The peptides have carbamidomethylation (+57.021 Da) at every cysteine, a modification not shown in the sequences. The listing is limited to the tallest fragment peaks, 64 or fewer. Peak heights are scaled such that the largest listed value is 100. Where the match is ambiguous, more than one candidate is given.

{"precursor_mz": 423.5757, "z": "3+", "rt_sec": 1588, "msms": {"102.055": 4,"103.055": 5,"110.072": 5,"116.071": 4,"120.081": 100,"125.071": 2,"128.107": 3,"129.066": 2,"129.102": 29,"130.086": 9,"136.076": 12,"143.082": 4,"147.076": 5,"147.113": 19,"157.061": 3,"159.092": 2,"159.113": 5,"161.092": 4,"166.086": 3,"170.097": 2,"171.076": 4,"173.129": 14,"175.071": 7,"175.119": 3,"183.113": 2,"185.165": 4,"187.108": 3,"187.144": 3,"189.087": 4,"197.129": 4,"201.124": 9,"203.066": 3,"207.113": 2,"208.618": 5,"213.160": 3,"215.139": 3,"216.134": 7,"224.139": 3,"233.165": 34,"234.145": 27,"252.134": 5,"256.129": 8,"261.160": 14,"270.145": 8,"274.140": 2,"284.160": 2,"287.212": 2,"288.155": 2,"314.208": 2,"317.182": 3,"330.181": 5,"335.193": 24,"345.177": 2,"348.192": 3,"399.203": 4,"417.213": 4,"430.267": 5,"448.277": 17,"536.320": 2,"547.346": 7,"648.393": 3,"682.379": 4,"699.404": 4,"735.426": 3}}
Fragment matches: 147.113 [y1], 234.145 [y2], 335.193 [y3], 448.277 [y4], 547.346 [y5], 648.393 [y6], 735.426 [y7], 261.160 [b2], 348.192 [b3], 129.102 [y1-18], 130.086 [y1-17], 216.134 [y2-18], 317.182 [y3-18], 430.267 [y4-18], 330.181 [b3-18], 417.213 [b4-18], 233.165 [a2], 147.076 [SS-28 internal], 157.061 [SS-18 internal], 159.113 [SV-28 internal], 161.092 [ST-28 internal], 171.076 [ST-18 internal], 173.129 [LS-28 internal], 175.071 [SS internal], 183.113 [LS-18 internal], 185.165 [VL-28 internal], 187.108 [SV internal], 187.144 [LT-28 internal], 189.087 [ST internal], 197.129 [LT-18 internal], 201.124 [LS internal], 213.160 [VL internal], 215.139 [LT internal], 256.129 [SSV-18 internal], 270.145 [LSS-18 internal], 274.140 [SSV internal], 288.155 [LSS internal], 314.208 [TVL internal], 120.081 [imm. F]
What it could be:
  FLSSVSTVLTSK - 0.99
Modified residues: none | Molecular formula: C57H97N13O19 | Calculated mass: 1267.7024 Da | Explained intensity: 83% | Bond coverage: 9 of 11

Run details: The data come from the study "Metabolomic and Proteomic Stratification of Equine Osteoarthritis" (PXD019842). The biological source of the sample is Equus caballus. Sample conditions: material: synovial fluid; extract: ProteoMiner depleted. Proteins were digested with trypsin. Recorded on Q Exactive.